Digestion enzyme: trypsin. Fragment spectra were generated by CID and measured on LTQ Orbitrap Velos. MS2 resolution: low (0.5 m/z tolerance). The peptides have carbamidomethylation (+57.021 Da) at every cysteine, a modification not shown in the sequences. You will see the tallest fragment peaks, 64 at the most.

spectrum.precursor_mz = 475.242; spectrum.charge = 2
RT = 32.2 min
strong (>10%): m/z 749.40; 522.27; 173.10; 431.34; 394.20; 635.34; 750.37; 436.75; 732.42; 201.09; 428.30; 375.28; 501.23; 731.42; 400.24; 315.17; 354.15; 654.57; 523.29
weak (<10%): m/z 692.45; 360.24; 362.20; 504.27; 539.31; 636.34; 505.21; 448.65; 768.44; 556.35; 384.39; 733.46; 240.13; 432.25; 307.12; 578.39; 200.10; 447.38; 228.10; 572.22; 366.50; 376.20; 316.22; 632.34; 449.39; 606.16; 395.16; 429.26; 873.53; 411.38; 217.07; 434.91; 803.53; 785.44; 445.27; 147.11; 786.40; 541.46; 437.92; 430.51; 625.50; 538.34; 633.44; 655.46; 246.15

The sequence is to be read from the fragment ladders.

Precursor m/z 475.242, charge 2+, neutral mass 948.469 Da.

Stepping through the y ions from the C-terminus, beginning from water plus a proton (19.018):
y1 147.11: +128.09 = K/Q
y2 307.12: +160.01 = C(+57.02)
y3 394.20: +87.08 = S
y4 522.27: +128.07 = K/Q
y5 635.34: +113.07 = L/I
y6 749.40: +114.06 = N
The gap from the last y ion to the whole peptide (MH+) is 200.08, which corresponds to a gap (could be A + E, or L/I + S, or T + V, in either order)

b ions in order from the N-terminus, measured from a proton (1.007):
b2 201.09: +200.08 = a gap (could be A + E, or L/I + S, or T + V, in either order)
b3 315.17: +114.08 = N
b4 428.30: +113.13 = L/I
b5 556.35: +128.05 = K/Q
b7 803.53: +247.18 = a gap (could be C(+57.02) + S, in either order)
Delta (MH+ - H2O - last b): 127.94 = K/Q

Together the steps give [200.08 Da]NL(K/Q)SC(K/Q), with each open stretch written as its mass. I and L are not distinguished.

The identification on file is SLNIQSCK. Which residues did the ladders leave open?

SL weighs 200.116, for the gap of 200.08.
Whole peptide: calculated 948.470 Da, measured 948.469.

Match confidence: firm, 99%
Fragment ions: y1 at 147.11; y2 at 307.12; y3 at 394.20; y4 at 522.27; y5 at 635.34; y6 at 749.40; y6²⁺ at 375.28; b2 at 201.09; b3 at 315.17; b4 at 428.30; b5 at 556.35; b7 at 803.53; y4-H2O at 504.27; y6-H2O at 731.42; y6-NH3 at 732.42; b5-H2O at 538.34; b5-NH3 at 539.31; b7-H2O at 785.44; a2 at 173.10; a4 at 400.24; y3 isotope at 395.16; b4 isotope at 429.26; y4 isotope at 523.29; y5 isotope at 636.34; y6-NH3 isotope at 733.46; y6 isotope at 750.37